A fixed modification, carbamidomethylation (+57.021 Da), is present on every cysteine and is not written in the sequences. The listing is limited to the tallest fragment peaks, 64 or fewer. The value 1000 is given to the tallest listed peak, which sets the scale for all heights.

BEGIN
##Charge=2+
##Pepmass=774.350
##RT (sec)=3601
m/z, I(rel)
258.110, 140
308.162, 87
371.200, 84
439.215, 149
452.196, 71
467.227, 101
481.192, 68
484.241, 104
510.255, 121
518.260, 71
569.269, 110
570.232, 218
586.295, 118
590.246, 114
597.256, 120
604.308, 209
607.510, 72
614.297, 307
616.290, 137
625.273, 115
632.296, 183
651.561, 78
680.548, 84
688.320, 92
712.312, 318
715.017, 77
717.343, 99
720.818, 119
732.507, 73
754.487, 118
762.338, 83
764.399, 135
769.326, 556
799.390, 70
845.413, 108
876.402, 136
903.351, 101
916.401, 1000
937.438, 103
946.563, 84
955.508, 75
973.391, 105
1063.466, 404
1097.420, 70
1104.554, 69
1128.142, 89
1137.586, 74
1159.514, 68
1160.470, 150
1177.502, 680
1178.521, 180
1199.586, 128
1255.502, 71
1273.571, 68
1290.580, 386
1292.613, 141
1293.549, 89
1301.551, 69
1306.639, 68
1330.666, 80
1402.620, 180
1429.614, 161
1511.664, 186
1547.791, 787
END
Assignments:
m/z 439.22: y3 +YEK
m/z 510.26: y4 +A
m/z 625.27: y5 +D
m/z 712.31: y6 +S
m/z 769.33: y7 +G
m/z 916.40: y8 +F
m/z 1063.47: y9 +F
m/z 1177.50: y10 +N
m/z 1290.58: y11 +L
m/z 258.11: b2 +EQ
m/z 632.30: b5 +LNF
m/z 1159.51: y10-18
m/z 1160.47: y10-17
m/z 1273.57: y11-17
m/z 467.23: b4-18
m/z 614.30: b5-18
m/z 762.34: b6-17
m/z 1255.50: b11-17
m/z 604.31: a5
Candidate: EQLNFFGSDAYEK - 99%
Modifications: none
Elemental formula: C70H98N16O24
Theoretical neutral mass: 1546.6940 Da

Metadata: The peptides result from digestion with trypsin. Data acquired on timsTOF Pro.